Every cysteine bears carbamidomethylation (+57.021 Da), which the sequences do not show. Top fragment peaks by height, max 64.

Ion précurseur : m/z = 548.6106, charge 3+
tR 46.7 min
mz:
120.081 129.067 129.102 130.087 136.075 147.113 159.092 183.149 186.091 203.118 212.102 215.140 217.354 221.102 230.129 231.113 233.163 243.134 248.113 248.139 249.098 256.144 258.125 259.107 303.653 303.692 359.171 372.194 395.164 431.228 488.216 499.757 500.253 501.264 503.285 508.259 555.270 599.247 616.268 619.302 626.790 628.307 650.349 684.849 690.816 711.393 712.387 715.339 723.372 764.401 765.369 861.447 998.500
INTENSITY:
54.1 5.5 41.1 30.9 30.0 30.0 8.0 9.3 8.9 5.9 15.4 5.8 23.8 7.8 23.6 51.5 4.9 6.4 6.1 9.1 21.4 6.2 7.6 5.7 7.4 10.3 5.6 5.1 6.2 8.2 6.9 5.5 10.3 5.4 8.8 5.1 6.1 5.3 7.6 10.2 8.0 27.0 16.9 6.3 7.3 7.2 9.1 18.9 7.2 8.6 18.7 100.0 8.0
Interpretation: QFLEQHPNFEQVK
Probability correct: 99%
Lower-ranked matches: none
Precursor mass error: -0.2 ppm | Bond coverage: 8 of 12 | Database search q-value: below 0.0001 | Source protein: 16S rRNA (cytosine(967)-C(5))-methyltransferase (rsmB, A0AAX1K0Y0) | Residues: 393-405 | Taxon: Streptococcus mutans | Measured neutral mass: 1642.810 Da
Fragment matches: imm(F) at 120.081 | y1-18 at 129.102 | y1-17 at 130.087 | y1 at 147.113 | int. PN at 212.102 | int. LE-28 at 215.140 | int. LE at 243.134 | a2 at 248.139 | b2-18 at 258.125 | b2-17 at 259.107 | int. PNF at 359.171 | b3-17 at 372.194 | y7(2+) at 431.228 | int. PNFE at 488.216 | y8(2+) at 499.757 | b4-18 at 500.253 | y4 at 503.285 | y9-17(2+) at 555.270 | y10-18(2+) at 619.302 | b10-18(2+) at 626.790 | y10(2+) at 628.307 | y5 at 650.349 | y11(2+) at 684.849 | b11-18(2+) at 690.816 | int. PNFEQV at 715.339 | y6 at 764.401 | b6-18 at 765.369 | y7 at 861.447 | y8 at 998.500

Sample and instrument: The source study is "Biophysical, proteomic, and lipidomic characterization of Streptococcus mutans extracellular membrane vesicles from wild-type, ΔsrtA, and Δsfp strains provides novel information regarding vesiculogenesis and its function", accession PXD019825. The sample was obtained from Streptococcus mutans serotype C. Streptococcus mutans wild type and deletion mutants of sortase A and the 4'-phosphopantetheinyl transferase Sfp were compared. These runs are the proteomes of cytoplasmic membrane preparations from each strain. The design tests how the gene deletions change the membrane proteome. Sample details: material: cytoplasmic membrane; medium: Terleckyj defined medium; genotype: wild type. The enzyme used for digestion was trypsin. The peptides were measured on Q Exactive HF.